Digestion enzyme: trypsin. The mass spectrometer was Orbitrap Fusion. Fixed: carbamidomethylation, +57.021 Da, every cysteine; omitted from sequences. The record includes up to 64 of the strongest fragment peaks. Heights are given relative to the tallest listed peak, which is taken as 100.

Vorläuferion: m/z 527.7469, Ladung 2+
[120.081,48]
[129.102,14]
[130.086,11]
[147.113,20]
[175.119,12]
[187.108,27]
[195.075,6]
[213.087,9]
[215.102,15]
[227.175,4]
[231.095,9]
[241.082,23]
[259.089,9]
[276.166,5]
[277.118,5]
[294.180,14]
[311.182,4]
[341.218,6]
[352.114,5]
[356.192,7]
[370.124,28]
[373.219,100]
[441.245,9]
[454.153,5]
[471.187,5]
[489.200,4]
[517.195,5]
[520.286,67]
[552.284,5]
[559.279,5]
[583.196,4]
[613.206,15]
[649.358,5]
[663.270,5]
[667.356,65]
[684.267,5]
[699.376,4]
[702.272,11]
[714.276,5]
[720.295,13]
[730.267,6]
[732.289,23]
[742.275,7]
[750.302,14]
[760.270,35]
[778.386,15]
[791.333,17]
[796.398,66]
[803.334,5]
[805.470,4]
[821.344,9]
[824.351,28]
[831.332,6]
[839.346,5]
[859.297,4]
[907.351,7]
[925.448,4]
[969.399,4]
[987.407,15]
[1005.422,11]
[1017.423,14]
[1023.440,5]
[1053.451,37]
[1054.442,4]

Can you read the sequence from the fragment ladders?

The neutral mass is 1053.479 Da for the 2+ precursor at m/z 527.7469.

Reading from the C-terminal end, the y series starts at water plus a proton (19.018):
y1 175.119: +156.101 = R
y2 276.166: +101.047 = T
y3 373.219: +97.053 = P
y4 520.286: +147.067 = F
y5 667.356: +147.070 = F
y6 796.398: +129.042 = E
y7 925.448: +129.050 = E
MH+ - last y ion: 129.04 = E

The peptide matched here is EEEFFPTR; its mass is calculated as 1053.477 Da.

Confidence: secure
Annotation:
- y3, 373.219
- y4, 520.286
- y6, 796.398
- y5, 667.356
- F immonium, 120.081
- b3-18, 370.124
- b2-18, 241.082
- y6-18, 778.386
- y1, 175.119
- a2, 231.095
- b2, 259.089
- y3-17, 356.192
- int EF, 277.118
- b4-18, 517.195
- y2, 276.166
- y7, 925.448